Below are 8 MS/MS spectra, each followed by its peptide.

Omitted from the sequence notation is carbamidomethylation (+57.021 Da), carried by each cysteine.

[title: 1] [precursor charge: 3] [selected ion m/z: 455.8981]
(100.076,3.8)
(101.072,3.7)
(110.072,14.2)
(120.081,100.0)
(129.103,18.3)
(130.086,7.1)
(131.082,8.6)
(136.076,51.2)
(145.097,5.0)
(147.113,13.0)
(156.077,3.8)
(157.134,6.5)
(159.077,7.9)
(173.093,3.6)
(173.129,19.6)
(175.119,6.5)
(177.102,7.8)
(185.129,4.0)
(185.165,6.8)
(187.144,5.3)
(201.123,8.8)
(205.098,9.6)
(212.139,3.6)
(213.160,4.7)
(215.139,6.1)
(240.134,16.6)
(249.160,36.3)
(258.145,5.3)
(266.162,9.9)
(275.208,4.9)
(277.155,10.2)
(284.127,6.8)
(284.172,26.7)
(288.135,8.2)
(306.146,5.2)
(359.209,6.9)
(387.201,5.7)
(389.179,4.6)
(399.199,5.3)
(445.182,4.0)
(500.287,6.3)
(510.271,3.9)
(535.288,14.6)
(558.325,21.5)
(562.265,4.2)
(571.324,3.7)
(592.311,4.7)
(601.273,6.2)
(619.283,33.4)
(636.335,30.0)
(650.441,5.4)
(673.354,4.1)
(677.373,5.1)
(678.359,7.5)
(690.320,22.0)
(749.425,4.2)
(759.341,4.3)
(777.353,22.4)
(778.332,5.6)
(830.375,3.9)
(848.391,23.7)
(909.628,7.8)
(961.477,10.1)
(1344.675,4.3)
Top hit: FGTVLASAGYDHK, probability 99%
Neutral mass: 1364.672 Da
Ion assignments:
* 120.081 = Imm-F
* 136.076 = Imm-Y
* 619.283 = y5
* 284.172 = y2
* 848.391 = y8
* 777.353 = y7
* 690.320 = y6
* 173.129 = internal-TV-CO
* 129.103 = y1-H2O
* 240.134 = internal-GTV-H2O
* 110.072 = Imm-H
* 147.113 = y1
* 961.477 = y9
* 266.162 = y2-H2O
* 205.098 = b2
* 201.123 = internal-TV
* 131.082 = internal-GT-CO
* 288.135 = b3-H2O
* 159.077 = internal-GT
* 177.102 = a2
* 130.086 = y1-NH3
* 185.165 = internal-VL-CO
* 157.134 = internal-LA-CO
* 500.287 = b5-H2O
* 601.273 = y5-H2O
* 387.201 = b4-H2O
* 258.145 = internal-GTV
* 399.199 = y3
* 306.146 = b3
* 213.160 = internal-VL
* 389.179 = y7²⁺
* 759.341 = y7-H2O
* 562.265 = y4
* 185.129 = internal-LA
* 830.375 = y8-H2O
* 571.324 = b6-H2O

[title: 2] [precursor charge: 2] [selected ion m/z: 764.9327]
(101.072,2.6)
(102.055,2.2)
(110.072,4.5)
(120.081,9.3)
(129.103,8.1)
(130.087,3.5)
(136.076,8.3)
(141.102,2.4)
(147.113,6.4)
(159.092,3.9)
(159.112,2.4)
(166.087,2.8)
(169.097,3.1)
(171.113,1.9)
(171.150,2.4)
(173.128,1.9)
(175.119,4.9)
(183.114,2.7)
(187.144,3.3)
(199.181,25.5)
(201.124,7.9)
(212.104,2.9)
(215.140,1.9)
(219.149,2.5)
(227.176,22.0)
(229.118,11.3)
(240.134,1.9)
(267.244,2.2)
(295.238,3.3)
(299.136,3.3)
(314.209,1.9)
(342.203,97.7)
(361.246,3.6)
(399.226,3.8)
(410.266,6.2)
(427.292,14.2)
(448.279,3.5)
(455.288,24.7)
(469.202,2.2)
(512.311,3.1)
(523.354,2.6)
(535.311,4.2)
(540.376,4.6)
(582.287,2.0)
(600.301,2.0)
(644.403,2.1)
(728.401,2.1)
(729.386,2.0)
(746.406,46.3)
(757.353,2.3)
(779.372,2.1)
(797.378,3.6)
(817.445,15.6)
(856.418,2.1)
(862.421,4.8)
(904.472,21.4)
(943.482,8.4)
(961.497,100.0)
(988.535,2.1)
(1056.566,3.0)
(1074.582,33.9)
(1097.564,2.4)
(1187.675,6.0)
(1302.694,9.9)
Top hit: LLDLLGSAPNSSTLK, probability 99%
Neutral mass: 1527.851 Da
Ion assignments:
* 961.497 = y10
* 342.203 = b3
* 746.406 = y7
* 1074.582 = y11
* 199.181 = a2
* 455.288 = b4
* 227.176 = b2
* 904.472 = y9
* 817.445 = y8
* 427.292 = a4
* 229.118 = internal-LD
* 1302.694 = y13
* 943.482 = y10-H2O
* 129.103 = y1-H2O
* 201.124 = internal-LD-CO
* 147.113 = y1
* 1187.675 = y12
* 535.311 = y5
* 399.226 = internal-DLLG
* 361.246 = y3
* 130.087 = y1-NH3
* 448.279 = y4
* 187.144 = internal-TL-CO
* 299.136 = internal-PNS
* 169.097 = internal-AP
* 1056.566 = y11-H2O
* 212.104 = internal-PN
* 141.102 = internal-AP-CO
* 728.401 = y7-H2O
* 600.301 = internal-PNSSTL
* 729.386 = y7-NH3
* 215.140 = internal-TL
* 171.113 = internal-LG
* 314.209 = a3

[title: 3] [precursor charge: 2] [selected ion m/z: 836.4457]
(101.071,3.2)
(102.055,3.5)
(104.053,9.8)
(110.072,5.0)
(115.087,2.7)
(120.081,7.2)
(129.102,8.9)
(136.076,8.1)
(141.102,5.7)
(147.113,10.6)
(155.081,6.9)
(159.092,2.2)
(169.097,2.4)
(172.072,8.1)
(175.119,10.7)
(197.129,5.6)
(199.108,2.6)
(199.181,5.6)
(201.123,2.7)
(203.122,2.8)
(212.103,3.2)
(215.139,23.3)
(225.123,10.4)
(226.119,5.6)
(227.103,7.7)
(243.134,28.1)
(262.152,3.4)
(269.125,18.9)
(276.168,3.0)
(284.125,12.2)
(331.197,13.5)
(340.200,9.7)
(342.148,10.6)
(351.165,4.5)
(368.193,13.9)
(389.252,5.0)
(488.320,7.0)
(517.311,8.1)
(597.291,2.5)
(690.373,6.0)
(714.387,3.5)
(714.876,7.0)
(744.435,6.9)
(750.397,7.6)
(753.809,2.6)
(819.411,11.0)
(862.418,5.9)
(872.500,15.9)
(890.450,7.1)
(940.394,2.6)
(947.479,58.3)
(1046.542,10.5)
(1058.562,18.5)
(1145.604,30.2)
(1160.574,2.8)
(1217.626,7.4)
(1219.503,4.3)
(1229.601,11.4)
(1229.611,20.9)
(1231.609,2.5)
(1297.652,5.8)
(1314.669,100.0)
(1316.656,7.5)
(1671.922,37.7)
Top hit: ELGNLSWQQVQLTR, probability 99%
Neutral mass: 1670.877 Da
Ion assignments:
* 1145.604 = y9
* 243.134 = b2
* 215.139 = a2
* 1058.562 = y8
* 872.500 = y7
* 175.119 = y1
* 225.123 = b2-H2O
* 517.311 = y4
* 744.435 = y6
* 389.252 = y3
* 102.055 = a1
* 101.071 = Imm-Q
* 276.168 = y2
* 597.291 = b6-NH3
* 159.092 = Imm-W

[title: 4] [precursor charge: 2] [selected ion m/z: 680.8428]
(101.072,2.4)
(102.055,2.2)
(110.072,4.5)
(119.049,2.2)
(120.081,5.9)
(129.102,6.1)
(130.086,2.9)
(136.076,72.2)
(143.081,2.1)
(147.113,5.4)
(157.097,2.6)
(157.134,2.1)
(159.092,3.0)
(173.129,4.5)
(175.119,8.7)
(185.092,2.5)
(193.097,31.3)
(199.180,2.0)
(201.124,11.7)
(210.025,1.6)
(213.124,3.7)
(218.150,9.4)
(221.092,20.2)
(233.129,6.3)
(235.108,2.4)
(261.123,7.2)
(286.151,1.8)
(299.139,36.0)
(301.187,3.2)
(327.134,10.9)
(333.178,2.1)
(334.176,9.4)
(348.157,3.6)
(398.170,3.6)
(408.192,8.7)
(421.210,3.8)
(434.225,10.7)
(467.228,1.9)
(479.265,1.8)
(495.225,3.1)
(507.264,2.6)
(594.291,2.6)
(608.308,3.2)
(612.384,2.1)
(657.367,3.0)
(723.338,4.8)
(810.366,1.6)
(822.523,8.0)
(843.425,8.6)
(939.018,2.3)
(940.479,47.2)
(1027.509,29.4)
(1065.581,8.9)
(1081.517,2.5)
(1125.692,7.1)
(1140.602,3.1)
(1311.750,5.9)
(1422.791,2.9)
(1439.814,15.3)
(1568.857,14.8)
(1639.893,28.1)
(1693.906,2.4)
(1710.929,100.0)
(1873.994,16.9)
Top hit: GYISPYFVTDAK, probability 99%
Neutral mass: 1359.671 Da
Ion assignments:
* 136.076 = Imm-Y
* 940.479 = y8
* 193.097 = a2
* 1027.509 = y9
* 221.092 = b2
* 201.124 = y2-NH3
* 434.225 = y4
* 334.176 = b3
* 218.150 = y2
* 408.192 = internal-PYF
* 843.425 = y7
* 261.123 = internal-PY
* 233.129 = internal-PY-CO
* 129.102 = y1-H2O
* 120.081 = Imm-F
* 147.113 = y1
* 723.338 = internal-PYFVTD
* 421.210 = b4
* 348.157 = internal-SPY
* 608.308 = internal-PYFVT
* 1140.602 = y10
* 495.225 = internal-SPYF
* 130.086 = y1-NH3
* 507.264 = internal-PYFV
* 157.097 = internal-SP-CO
* 185.092 = internal-SP
* 333.178 = y3

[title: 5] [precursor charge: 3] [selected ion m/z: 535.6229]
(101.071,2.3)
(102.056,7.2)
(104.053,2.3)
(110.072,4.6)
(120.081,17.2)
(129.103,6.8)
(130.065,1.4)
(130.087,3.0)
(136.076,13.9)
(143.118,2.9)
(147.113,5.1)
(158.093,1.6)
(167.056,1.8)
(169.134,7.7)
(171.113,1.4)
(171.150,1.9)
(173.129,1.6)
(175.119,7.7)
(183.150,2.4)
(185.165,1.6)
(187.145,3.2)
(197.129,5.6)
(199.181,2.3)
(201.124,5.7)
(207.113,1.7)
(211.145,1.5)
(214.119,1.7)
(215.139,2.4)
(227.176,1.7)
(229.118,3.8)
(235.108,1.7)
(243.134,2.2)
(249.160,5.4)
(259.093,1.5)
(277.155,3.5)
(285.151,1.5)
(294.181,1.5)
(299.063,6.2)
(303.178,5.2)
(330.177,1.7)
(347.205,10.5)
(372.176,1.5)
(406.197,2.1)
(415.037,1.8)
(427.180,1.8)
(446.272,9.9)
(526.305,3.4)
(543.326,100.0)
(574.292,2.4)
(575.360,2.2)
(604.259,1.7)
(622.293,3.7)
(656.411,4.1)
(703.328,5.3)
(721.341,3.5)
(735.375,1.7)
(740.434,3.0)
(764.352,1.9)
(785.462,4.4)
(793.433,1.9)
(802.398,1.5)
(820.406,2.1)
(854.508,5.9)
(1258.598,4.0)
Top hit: YLEESVVEIPVATR, probability 99%
Neutral mass: 1603.847 Da
Ion assignments:
* 543.326 = y5
* 136.076 = Imm-Y
* 347.205 = y3
* 446.272 = y4
* 175.119 = y1
* 169.134 = internal-PV-CO
* 102.056 = Imm-E
* 201.124 = internal-VE-CO
* 197.129 = internal-PV
* 249.160 = a2
* 703.328 = b6-H2O
* 656.411 = y6
* 229.118 = internal-VE
* 277.155 = b2
* 721.341 = b6
* 143.118 = internal-VA-CO
* 183.150 = internal-IP-CO
* 215.139 = internal-LE-CO
* 243.134 = internal-LE
* 820.406 = b7
* 406.197 = b3
* 330.177 = y3-NH3
* 604.259 = b5-H2O
* 158.093 = y1-NH3
* 802.398 = b7-H2O
* 259.093 = internal-EE
* 372.176 = internal-LEE
* 211.145 = internal-IP
* 171.113 = internal-VA

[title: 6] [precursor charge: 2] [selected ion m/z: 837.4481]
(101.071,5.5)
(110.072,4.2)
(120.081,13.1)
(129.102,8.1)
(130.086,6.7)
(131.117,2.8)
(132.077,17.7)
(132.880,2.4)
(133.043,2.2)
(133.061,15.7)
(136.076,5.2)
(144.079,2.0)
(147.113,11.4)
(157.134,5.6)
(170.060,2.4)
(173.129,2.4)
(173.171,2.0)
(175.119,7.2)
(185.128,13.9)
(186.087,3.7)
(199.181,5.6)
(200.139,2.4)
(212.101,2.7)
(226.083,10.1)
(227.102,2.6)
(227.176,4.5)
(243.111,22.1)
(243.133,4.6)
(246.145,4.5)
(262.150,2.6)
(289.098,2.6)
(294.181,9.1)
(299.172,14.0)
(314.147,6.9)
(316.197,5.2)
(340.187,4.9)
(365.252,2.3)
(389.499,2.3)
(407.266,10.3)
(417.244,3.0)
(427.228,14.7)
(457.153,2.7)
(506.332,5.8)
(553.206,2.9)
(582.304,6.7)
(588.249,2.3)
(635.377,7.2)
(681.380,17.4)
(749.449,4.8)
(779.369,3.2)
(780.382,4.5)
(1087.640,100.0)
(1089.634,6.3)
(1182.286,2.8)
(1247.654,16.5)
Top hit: LANQCPELIEVLFK, probability 99%
Neutral mass: 1672.882 Da
Ion assignments:
* 1087.640 = y9
* 243.111 = internal-NQ
* 681.380 = internal-PELIEV
* 427.228 = b4
* 299.172 = b3
* 185.128 = b2
* 120.081 = Imm-F
* 147.113 = y1
* 407.266 = y3
* 294.181 = y2
* 129.102 = y1-H2O
* 635.377 = y5
* 314.147 = internal-ANQ
* 130.086 = y1-NH3
* 506.332 = y4
* 157.134 = a2
* 199.181 = internal-LI-CO
* 101.071 = Imm-Q
* 340.187 = internal-PEL
* 243.133 = internal-EL
* 227.176 = internal-LI
* 186.087 = internal-AN
* 227.102 = internal-PE
* 289.098 = internal-QC
* 133.043 = Imm-C(cam)

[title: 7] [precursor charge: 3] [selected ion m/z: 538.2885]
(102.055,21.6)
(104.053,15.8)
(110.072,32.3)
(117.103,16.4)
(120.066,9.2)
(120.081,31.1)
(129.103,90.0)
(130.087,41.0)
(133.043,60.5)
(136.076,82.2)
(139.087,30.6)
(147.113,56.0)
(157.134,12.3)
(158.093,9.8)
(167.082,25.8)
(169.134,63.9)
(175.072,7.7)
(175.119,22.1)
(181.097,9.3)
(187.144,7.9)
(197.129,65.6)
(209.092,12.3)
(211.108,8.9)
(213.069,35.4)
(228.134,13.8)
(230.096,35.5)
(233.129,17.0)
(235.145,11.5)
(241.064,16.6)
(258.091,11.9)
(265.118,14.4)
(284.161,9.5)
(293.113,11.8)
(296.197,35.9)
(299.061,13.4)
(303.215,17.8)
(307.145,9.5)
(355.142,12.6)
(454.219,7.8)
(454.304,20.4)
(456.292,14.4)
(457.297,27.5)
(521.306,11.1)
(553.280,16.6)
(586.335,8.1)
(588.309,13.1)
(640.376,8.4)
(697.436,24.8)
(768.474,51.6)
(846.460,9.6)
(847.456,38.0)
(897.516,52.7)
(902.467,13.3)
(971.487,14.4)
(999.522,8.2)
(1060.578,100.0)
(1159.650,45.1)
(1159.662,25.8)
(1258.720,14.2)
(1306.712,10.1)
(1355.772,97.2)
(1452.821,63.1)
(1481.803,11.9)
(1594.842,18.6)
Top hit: CPPVVYEASRPPLK, probability 99%
Neutral mass: 1611.844 Da
Ion assignments:
* 1060.578 = y9
* 1355.772 = y12
* 129.103 = y1-H2O
* 136.076 = Imm-Y
* 197.129 = internal-PV
* 169.134 = internal-PV-CO
* 1452.821 = y13
* 133.043 = a1
* 147.113 = y1
* 897.516 = y8
* 768.474 = y7
* 1159.650 = y10
* 130.087 = y1-NH3
* 296.197 = internal-PVV
* 230.096 = a2
* 697.436 = y6
* 102.055 = Imm-E
* 454.304 = y4
* 553.280 = b5
* 265.118 = internal-YE-CO
* 1258.720 = y11
* 355.142 = b3
* 258.091 = b2
* 293.113 = internal-YE

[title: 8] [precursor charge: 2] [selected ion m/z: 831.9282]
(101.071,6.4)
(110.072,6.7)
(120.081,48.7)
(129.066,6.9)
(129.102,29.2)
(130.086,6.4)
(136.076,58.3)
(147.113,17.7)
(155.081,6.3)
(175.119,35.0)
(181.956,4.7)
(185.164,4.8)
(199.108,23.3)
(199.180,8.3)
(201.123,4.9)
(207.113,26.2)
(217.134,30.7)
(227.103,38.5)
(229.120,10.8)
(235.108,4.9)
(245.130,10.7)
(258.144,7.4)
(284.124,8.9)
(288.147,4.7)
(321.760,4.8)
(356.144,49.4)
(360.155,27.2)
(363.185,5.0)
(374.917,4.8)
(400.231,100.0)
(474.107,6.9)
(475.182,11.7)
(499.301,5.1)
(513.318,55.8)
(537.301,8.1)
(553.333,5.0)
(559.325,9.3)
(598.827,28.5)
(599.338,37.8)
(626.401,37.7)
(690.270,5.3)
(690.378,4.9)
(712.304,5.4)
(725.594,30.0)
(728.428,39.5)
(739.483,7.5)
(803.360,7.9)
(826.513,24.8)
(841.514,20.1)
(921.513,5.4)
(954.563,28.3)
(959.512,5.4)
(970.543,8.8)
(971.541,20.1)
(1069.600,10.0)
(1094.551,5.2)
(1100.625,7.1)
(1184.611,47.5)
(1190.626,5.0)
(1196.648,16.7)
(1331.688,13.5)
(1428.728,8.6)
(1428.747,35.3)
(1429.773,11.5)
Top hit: YAPFDDQSLILPQR, probability 99%
Neutral mass: 1661.842 Da
Ion assignments:
* 400.231 = y3
* 136.076 = Imm-Y
* 513.318 = y4
* 120.081 = Imm-F
* 1184.611 = y10
* 626.401 = y5
* 1428.747 = y12
* 175.119 = y1
* 217.134 = internal-PF-CO
* 954.563 = y8
* 360.155 = internal-PFD
* 207.113 = a2
* 826.513 = y7
* 1331.688 = y11
* 475.182 = internal-PFDD
* 245.130 = internal-PF
* 1069.600 = y9
* 739.483 = y6
* 101.071 = Imm-Q
* 690.270 = internal-PFDDQS
* 235.108 = b2
* 201.123 = internal-SL

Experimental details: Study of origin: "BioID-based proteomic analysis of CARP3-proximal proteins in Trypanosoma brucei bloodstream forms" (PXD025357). The sample was sourced from Trypanosoma brucei. The digesting enzyme was trypsin. MS instrument: Q Exactive. The software merged each recognised isotope cluster into one peak at charge 1.